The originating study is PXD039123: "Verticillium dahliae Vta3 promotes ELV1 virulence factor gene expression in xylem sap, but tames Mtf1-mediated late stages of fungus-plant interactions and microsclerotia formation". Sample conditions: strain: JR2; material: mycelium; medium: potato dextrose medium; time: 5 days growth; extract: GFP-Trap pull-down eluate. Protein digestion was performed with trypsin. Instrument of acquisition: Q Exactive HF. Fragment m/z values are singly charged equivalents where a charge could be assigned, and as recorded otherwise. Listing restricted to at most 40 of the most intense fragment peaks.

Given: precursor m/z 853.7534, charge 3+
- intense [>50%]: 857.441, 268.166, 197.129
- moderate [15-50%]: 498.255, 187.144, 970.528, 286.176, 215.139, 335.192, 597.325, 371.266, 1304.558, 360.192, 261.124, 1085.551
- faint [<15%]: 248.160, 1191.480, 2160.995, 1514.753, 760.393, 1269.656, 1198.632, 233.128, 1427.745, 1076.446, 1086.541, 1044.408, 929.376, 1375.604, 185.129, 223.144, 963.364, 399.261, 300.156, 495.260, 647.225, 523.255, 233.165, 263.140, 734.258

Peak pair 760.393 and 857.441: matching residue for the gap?
The separation is 97.048, consistent with proline (P) at residue mass 97.053.

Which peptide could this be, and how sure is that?
1) LTAIFDSC(+57.02)HSGTALDLPYVYSTK: 99%

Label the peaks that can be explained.
857.441 is y7 | 268.166 is b3-H2O | 197.129 is b2-H2O | 498.255 is y4 | 187.144 is a2 | 970.528 is y8 | 286.176 is b3 | 215.139 is b2 | 335.192 is y3 | 597.325 is y5 | 371.266 is a4 | 360.192 is internal PYV | 261.124 is internal PY | 1085.551 is y9 | 248.160 is y2 | 2160.995 is y19 | 760.393 is y6 | 1198.632 is y10 | 233.128 is internal PY-CO | 1427.745 is y13 | 185.129 is internal AI | 399.261 is b4 | 300.156 is internal ALD | 523.255 is internal PYVY | 263.140 is internal YV

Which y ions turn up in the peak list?
y2, y3, y4, y5, y6, y7, y8, y9, y10, y13 and y19.